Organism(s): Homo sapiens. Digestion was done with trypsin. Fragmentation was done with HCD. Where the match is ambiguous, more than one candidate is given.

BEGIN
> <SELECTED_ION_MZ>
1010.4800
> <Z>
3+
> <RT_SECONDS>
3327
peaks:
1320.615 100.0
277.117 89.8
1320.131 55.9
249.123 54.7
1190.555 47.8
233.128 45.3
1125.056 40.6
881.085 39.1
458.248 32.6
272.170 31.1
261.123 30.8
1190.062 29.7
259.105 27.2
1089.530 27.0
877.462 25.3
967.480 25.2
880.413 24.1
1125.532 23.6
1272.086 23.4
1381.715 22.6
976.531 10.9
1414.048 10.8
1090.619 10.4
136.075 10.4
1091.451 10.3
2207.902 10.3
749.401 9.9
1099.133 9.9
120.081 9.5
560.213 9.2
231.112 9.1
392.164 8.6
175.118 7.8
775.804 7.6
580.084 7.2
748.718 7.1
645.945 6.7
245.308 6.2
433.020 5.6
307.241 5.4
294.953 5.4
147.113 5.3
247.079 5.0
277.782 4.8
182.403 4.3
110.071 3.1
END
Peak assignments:
y1	175.118
y2	272.170
y3	458.248
y5	749.401
y6	877.462
y7	976.531
y10	1381.715
y14²⁺	967.480
y16²⁺	1089.530
y18²⁺	1190.555
y19²⁺	1272.086
y20²⁺	1320.615
b2	277.117
b2-H2O	259.105
a2	249.123
internal-PY-CO	233.128
internal-PY	261.123
internal-PYM	392.164
imm. F	120.081
imm. Y	136.075
Candidates, best first:
1. EFIPYMAN(+0.98)EYNFQYELVQYKWPR (confidence 90%)
Modifications: deamidation on N8
Chemical formula: C145H197N31O39S
Calculated mass: 3028.4106 Da
Bond coverage: 13 of 22
Species: Homo sapiens
Precursor neutral mass: 3028.418 Da
Residues whose order the peaks leave open: E1-F2, M6-A7, N8-E9, Y10-Q13, Y14-L16, Y19-K20